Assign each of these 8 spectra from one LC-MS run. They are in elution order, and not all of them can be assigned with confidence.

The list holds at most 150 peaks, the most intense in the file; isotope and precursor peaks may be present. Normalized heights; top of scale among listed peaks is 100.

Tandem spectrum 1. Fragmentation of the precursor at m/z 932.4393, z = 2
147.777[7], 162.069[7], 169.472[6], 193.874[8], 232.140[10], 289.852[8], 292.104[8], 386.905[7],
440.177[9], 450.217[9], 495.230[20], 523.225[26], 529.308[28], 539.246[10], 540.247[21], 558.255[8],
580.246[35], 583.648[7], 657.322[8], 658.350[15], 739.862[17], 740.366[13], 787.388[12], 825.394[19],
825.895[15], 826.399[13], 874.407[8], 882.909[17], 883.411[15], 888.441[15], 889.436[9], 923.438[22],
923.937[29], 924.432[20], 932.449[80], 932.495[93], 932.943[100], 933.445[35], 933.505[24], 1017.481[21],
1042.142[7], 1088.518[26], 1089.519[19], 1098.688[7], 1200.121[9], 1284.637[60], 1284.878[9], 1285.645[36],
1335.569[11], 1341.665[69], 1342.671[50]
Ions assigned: no ion series assigned
Sequence: no confident match

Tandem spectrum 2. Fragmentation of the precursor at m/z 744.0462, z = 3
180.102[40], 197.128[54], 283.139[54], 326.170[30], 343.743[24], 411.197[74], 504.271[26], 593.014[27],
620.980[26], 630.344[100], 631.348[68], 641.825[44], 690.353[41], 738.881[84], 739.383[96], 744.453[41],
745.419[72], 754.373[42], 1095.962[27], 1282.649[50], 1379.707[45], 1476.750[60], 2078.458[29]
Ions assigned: {"630.34": "y(5)", "1282.65": "y(11)", "641.83": "y(11)^2+", "1379.71": "y(12) +P", "690.35": "y(12)^2+", "1476.75": "y(13) +P", "738.88": "y(13)^2+", "754.37": "b(7)", "197.13": "b(2)-H2O", "326.17": "b(3)-H2O", "283.14": "int. PGQ", "411.20": "int. PGQQ", "631.35": "y(5) iso1", "739.38": "y(13)^2+ iso1"}
Sequence: LTEPGQQPPPPESEIPKEEK
Confidence: 60%

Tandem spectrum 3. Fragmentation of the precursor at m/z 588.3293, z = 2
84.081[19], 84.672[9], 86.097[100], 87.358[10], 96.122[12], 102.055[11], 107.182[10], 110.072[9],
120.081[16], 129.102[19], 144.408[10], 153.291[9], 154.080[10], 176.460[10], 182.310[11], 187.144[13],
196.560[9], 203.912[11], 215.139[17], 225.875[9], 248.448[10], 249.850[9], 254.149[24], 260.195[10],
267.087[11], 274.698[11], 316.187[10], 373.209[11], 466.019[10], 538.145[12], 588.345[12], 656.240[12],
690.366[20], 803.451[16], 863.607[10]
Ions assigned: {"260.20": "y(2) +IK", "690.37": "y(6)", "803.45": "y(7) +I", "373.21": "b(4)", "129.10": "y(1)-H2O", "254.15": "b(3)-H2O", "316.19": "int. TIT", "84.08": "imm. K-NH3", "86.10": "imm. L/I", "102.06": "imm. E"}
Sequence: GTITITAEEIK
Confidence: 90%
Modified residues: none
Share of listed intensity explained: 47%
Bond coverage: 3 of 10
Protein: Copine-3 (CPNE1, A0A671YCU1)
Order not fixed by the main ion series: G1-T4, T6-E9, I10-K11

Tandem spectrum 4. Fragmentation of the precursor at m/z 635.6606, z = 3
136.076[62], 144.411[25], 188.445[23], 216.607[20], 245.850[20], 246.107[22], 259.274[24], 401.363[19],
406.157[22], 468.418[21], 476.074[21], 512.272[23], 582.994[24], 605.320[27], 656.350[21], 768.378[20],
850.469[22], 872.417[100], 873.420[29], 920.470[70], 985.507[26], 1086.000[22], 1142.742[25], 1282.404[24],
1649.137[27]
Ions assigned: {"920.47": "y(8)", "656.35": "b(6)", "872.42": "b(8) +SE", "985.51": "b(9) +L", "605.32": "y(5)-H2O", "873.42": "b(8) iso1"}
Sequence: RVQASNSELPEAEIFSK
Confidence: 60%

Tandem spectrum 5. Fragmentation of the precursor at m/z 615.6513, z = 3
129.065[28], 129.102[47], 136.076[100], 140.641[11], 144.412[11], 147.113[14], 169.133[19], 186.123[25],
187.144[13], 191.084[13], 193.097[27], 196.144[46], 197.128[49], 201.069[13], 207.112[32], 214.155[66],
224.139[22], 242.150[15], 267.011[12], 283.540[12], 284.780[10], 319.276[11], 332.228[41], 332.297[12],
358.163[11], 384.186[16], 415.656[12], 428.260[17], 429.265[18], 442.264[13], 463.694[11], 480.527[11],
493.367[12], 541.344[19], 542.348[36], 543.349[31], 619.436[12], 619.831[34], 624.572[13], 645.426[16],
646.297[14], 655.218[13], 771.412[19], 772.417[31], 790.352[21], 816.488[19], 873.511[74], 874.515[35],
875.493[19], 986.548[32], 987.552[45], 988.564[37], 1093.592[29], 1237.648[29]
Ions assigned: no ion series assigned
Sequence: unidentified

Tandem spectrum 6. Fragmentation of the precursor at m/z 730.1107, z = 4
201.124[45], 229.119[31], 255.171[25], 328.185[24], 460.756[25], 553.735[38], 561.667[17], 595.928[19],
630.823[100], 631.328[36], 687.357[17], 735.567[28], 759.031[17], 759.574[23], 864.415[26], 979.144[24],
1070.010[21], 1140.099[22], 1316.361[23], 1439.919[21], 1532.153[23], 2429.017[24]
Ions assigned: {"460.76": "y(7)^2+", "630.82": "y(10)^2+ +PQD", "229.12": "b(2) +DL", "328.19": "b(3) +V", "201.12": "a(2)", "631.33": "y(10)^2+ iso1"}
Sequence: DLVAVMSAVRDGQEADPQDNNRVVYR
Confidence: 60%

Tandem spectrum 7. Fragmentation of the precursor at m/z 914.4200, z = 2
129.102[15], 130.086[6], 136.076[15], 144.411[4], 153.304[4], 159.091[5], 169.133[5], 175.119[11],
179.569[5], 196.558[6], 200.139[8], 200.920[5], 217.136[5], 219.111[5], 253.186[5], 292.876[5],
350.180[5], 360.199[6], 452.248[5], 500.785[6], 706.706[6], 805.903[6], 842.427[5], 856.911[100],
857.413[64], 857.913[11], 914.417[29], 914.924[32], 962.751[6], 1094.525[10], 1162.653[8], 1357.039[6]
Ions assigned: no ion series assigned
Sequence: no peptide assigned

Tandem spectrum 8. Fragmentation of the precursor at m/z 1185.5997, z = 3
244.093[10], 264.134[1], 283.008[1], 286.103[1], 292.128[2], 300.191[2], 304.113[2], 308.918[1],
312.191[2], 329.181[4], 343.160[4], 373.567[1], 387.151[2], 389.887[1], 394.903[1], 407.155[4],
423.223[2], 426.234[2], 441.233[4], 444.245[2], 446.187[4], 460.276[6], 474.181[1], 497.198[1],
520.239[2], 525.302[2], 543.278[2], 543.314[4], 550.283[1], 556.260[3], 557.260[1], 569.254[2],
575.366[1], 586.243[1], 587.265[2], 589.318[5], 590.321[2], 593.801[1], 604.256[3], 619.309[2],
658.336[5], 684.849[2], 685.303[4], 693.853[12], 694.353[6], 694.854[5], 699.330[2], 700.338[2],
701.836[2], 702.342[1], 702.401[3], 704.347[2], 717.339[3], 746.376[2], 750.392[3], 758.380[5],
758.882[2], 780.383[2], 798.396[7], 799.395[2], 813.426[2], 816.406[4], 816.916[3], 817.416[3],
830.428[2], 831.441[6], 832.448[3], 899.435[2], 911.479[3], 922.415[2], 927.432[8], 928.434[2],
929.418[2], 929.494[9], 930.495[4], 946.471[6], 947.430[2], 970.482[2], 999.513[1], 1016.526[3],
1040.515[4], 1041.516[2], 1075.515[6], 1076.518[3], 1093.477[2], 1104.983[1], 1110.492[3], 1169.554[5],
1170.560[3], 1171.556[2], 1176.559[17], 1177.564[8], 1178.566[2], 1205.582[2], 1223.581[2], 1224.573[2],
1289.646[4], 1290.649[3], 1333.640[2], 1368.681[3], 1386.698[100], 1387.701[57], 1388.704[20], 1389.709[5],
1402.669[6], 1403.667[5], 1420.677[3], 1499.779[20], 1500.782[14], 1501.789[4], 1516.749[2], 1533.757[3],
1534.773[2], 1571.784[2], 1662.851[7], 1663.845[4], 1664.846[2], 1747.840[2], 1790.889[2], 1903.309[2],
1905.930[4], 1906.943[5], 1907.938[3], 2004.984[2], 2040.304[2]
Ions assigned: no ion series assigned
Sequence: no confident match

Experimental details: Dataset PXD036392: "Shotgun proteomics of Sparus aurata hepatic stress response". The material is from Sparus aurata. Conditions of this sample: material: liver; trial: overcrowding; time: 54 days. Digestion protease: trypsin. Recorded on Q Exactive.